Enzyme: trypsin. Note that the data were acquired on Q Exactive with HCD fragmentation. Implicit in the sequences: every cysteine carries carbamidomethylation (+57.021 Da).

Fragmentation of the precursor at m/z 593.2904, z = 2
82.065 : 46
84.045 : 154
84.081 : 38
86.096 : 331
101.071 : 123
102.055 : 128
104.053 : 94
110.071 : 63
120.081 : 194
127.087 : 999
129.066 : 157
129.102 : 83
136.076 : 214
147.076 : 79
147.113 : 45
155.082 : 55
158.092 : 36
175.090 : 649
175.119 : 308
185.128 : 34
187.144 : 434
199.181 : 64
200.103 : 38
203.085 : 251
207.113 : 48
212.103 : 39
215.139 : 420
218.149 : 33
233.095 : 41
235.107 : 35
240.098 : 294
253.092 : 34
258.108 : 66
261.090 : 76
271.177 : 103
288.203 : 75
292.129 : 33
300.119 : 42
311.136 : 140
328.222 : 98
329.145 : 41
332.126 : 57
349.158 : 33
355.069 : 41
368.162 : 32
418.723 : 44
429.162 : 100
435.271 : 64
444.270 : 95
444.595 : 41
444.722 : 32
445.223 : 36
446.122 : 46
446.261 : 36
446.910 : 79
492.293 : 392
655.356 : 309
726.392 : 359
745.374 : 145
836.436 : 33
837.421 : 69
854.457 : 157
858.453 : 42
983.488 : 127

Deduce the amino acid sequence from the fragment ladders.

The neutral mass of the precursor (m/z 593.2904, 2+) is 1184.566 Da.

y ions, from the C-terminus, starting at water plus a proton (19.018):
y1 175.119: +156.101 = R
y2 288.203: +113.084 = L/I
y3 435.271: +147.068 = F
y4 492.293: +57.022 = G
y5 655.356: +163.063 = Y
y6 726.392: +71.036 = A
y7 854.457: +128.065 = Q
y8 983.488: +129.031 = E
The whole peptide (MH+) lies 202.09 above the last y ion, matching perhaps A + M, or T + T (order unknown)

b ions, from the N-terminus, starting at a proton (1.007):
b2 203.085: +202.078 = perhaps A + M, or D + S, or T + T (order unknown)
b3 332.126: +129.041 = E

The steps fix [202.078]EQAYGFLR, where a mass stands for residues that they leave open. Read L as L or I.

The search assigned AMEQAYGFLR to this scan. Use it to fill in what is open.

Gap 202.078 -> AM (202.078)
The peptide's calculated mass is 1184.565 Da.

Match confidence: very high
Fragment matches:
imm. E-H2O: 84.045
imm. L/I: 86.096
imm. Q: 101.071
imm. E: 102.055
imm. M: 104.053
imm. F: 120.081
imm. Y: 136.076
y1-NH3: 158.092
a2: 175.090
y1: 175.119
internal-QA: 200.103
b2: 203.085
internal-AY-CO: 207.113
internal-ME-CO: 233.095
internal-AY: 235.107
internal-EQ-H2O: 240.098
internal-EQ: 258.108
internal-ME: 261.090
y2-NH3: 271.177
y2: 288.203
internal-AYG: 292.129
internal-EQA-H2O: 311.136
internal-EQA: 329.145
b3: 332.126
internal-YGF: 368.162
y3: 435.271
y4: 492.293
y5: 655.356
y6: 726.392
y7-NH3: 837.421
y7: 854.457
y8: 983.488